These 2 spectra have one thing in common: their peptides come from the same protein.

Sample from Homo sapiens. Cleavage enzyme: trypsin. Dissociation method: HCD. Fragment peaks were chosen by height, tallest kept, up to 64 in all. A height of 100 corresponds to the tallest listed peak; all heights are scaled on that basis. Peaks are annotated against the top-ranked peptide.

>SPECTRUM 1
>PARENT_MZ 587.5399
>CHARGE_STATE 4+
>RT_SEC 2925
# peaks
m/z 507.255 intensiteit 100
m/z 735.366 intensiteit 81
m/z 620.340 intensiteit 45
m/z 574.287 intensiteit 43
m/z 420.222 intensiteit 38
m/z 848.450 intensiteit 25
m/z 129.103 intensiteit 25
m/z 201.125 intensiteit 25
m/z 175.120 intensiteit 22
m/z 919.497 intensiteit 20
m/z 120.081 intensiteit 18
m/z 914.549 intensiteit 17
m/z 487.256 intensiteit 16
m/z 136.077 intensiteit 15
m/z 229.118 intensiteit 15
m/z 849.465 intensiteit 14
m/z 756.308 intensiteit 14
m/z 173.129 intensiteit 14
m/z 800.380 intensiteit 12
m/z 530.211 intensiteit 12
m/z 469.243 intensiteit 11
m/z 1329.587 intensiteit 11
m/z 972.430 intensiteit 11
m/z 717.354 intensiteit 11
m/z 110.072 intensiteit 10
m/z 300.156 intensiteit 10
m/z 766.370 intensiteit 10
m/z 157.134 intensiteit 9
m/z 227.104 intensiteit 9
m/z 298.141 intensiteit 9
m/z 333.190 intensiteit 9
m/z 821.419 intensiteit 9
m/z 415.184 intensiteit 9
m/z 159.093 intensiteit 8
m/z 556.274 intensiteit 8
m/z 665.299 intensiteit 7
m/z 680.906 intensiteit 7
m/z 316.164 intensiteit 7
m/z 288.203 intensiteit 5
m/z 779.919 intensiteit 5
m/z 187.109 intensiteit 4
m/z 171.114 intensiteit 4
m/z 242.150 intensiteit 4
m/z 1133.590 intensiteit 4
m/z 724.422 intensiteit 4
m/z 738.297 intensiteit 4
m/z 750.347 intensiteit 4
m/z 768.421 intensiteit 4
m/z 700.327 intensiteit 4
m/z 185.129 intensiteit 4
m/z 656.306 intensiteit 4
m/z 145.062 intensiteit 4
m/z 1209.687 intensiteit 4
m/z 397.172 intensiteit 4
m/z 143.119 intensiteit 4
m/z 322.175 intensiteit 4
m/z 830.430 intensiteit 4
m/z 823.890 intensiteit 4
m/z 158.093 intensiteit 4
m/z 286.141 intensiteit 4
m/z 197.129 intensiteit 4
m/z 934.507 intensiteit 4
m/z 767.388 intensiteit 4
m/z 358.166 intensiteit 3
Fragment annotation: 175.120 y1 | 333.190 y3 | 420.222 y4 | 507.255 y5 | 620.340 y6 | 735.366 y7 | 848.450 y8 | 919.497 y9 | 1133.590 y11 | 145.062 b2 | 487.256 b5 | 574.287 b6 | 800.380 b8 | 972.430 b10 | 1329.587 b13 | 665.299 b13++ | 750.347 b15++ | 158.093 y1-NH3 | 316.164 y3-NH3 | 717.354 y7-H2O | 830.430 y8-H2O | 469.243 b5-H2O | 556.274 b6-H2O | 143.119 int(GL-CO) | 157.134 int(AI-CO) | 171.114 int(GL) | 173.129 int(LS-CO) | 185.129 int(AI) | 187.109 int(VS) | 201.125 int(LS) | 227.104 int(PE) | 229.118 int(ID) | 286.141 int(N(+0.98)GL) | 300.156 int(GLE) | 358.166 int(LED) | 415.184 int(EN(+0.98)GL)
Match: GSDKVSPEN(+0.98)GLEDVAIDLSSSAR, probability 0.99

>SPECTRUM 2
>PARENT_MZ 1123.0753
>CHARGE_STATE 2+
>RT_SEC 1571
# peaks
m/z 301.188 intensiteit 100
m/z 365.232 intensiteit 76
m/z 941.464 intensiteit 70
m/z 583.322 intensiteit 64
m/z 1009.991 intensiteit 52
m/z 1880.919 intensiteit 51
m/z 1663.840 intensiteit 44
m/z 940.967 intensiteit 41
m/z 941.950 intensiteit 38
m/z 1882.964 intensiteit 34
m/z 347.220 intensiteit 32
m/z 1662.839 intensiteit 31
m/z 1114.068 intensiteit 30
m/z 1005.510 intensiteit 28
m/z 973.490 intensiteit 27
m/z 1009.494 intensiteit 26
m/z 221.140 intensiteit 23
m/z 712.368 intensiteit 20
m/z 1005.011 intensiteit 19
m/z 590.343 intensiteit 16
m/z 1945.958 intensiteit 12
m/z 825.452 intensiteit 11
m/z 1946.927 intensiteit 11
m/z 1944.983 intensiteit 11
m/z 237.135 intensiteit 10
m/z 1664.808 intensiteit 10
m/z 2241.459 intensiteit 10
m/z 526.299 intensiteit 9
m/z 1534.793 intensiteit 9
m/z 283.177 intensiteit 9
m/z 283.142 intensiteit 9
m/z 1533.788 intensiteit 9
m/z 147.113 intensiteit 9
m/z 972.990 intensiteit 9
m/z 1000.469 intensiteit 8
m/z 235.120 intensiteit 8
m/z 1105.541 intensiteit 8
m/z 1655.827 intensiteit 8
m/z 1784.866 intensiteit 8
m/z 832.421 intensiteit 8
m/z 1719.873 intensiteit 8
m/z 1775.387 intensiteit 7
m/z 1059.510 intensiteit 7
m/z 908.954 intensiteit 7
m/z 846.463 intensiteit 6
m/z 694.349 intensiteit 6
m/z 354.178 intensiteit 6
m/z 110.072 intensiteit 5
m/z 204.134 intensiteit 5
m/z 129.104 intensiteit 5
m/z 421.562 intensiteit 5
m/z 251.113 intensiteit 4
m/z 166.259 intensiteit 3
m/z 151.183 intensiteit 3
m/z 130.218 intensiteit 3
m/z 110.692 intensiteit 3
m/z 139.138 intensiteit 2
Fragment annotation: 147.113 y1 | 204.134 y2 | 301.188 y3 | 526.299 y5 | 583.322 y6 | 712.368 y7 | 825.452 y8 | 1655.827 y18 | 1880.919 y21 | 940.967 y21++ | 1009.494 y22++ | 365.232 b3 | 590.343 b6 | 846.463 b9 | 1533.788 b17 | 1662.839 b18 | 1719.873 b19 | 908.954 b20++ | 1944.983 b21 | 972.990 b21++ | 129.104 y1-H2O | 283.177 y3-H2O | 694.349 y7-H2O | 347.220 b3-H2O | 1114.068 parent-H2O++ | 235.120 int(HP) | 237.135 int(VH) | 283.142 int(GPQ) | 354.178 int(PGAGA) | 110.072 Imm-H | 941.464 y21++ iso1 | 1009.991 y22++ iso1 | 1534.793 b17 iso1 | 1663.840 b18 iso1
Match: KVHPGAGAQGGSNSTALEGPQPGK, probability 0.99

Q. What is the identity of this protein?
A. Visual system homeobox 1 (VSX1, Q9NZR4).

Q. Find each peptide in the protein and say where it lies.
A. GSDKVSPENGLEDVAIDLSSSAR (311-333), KVHPGAGAQGGSNSTALEGPQPGK (338-361).

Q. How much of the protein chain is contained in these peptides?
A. 47 of its 365 residues (13%).